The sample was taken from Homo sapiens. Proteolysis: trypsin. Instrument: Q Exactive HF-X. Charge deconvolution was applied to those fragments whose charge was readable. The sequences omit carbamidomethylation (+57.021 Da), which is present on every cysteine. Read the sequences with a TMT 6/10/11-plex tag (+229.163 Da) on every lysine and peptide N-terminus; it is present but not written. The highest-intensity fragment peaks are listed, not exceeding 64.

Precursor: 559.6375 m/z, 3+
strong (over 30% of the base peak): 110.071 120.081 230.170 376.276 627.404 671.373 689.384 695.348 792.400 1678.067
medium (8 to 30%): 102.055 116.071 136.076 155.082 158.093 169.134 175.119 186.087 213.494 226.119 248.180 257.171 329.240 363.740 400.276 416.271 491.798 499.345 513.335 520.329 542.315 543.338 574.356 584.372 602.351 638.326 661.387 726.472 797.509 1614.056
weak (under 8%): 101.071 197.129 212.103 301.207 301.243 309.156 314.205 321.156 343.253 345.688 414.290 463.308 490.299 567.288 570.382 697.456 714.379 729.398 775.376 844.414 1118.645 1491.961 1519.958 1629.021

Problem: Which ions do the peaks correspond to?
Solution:
101.071 immonium Q
136.076 immonium Y
158.093 y1-NH3
175.119 y1
226.119 internal PGA
230.170 tag ion
301.243 a1
321.156 y2-NH3
329.240 b1
416.271 b2
567.288 y4
574.356 a3
602.351 b3
638.326 y5
661.387 a4
671.373 b4-H2O
689.384 b4
695.348 y6
775.376 y7-NH3
792.400 y7

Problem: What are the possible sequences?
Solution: VSWSPVPGATQYR
Confidence in the match: very strong
Alternative assignments: none

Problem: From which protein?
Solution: Collagen alpha-1(VII) chain (COL7A1, Q02388), residues 526 to 538.